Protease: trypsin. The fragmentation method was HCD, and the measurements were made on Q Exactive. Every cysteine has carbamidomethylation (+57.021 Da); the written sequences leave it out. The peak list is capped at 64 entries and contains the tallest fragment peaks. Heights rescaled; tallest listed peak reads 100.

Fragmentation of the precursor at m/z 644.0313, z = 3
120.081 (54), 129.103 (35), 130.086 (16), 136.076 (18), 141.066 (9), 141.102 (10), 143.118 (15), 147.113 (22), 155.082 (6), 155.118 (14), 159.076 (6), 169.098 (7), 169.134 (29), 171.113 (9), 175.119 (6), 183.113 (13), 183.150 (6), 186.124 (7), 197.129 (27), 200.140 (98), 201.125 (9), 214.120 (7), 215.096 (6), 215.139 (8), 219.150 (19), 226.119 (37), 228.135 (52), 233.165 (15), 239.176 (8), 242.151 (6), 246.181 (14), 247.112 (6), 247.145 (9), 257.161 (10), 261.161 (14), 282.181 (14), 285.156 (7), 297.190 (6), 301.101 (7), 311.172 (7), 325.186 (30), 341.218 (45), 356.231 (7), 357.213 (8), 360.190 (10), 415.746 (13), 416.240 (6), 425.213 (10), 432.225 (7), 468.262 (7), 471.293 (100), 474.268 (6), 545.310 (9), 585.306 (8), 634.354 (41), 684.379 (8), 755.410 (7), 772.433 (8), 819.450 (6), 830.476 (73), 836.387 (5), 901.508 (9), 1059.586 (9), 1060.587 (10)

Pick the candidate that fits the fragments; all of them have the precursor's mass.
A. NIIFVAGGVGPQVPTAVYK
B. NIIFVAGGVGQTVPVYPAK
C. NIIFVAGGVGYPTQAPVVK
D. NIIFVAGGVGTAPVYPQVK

Selected: D, NIIFVAGGVGTAPVYPQVK. Matched b and y fragment ions: 5 for A, 5 for B, 6 for C and 11 for D.

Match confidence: 99%
Peak assignments: 120.081 -> Imm-F; 129.103 -> y1-H2O; 130.086 -> y1-NH3; 136.076 -> Imm-Y; 141.066 -> GT-H2O internal; 141.102 -> AP-CO internal; 143.118 -> VA-CO internal; 147.113 -> y1; 159.076 -> GT internal; 169.098 -> AP internal; 169.134 -> PV-CO internal; 171.113 -> VA internal; 197.129 -> PV internal; 200.140 -> a2; 214.120 -> GGV internal; 219.150 -> FV-CO internal; 226.119 -> PQ internal; 228.135 -> b2; 233.165 -> IF-CO internal; 246.181 -> y2; 247.145 -> FV internal; 261.161 -> IF internal; 285.156 -> VAGG internal; 325.186 -> PQV internal; 341.218 -> b3; 356.231 -> y3-H2O; 357.213 -> y3-NH3; 360.190 -> PVY internal; 415.746 -> y7++; 471.293 -> y4; 585.306 -> PVYPQ internal; 634.354 -> y5; 755.410 -> b8-NH3; 772.433 -> b8; 830.476 -> y7; 901.508 -> y8; 1059.586 -> y10; 1060.587 -> y10 M+1